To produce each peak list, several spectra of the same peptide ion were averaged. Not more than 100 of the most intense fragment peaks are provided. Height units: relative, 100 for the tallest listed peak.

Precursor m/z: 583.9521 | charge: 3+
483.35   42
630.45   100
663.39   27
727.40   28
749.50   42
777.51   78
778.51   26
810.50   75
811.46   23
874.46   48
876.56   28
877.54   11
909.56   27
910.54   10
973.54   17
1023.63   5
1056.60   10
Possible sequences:
* RAPSAFFVFM[Oxidation]EEFR - very likely, 90%
Molecular formula: C82H116N20O21S | Matched intensity: 64% | Bonds covered: 5 of 13 | Organism: Zea mays
Fragment annotation: 483.35: b5 | 630.45: b6 | 727.40: y5 | 777.51: b7 | 778.51: b7 M+1 | 874.46: y6 | 876.56: b8 | 877.54: b8 M+1 | 973.54: y7 | 1023.63: b9

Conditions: Sample from Zea mays. Fragmented using HCD. Low-resolution MS/MS; allow 0.5 m/z on fragment masses.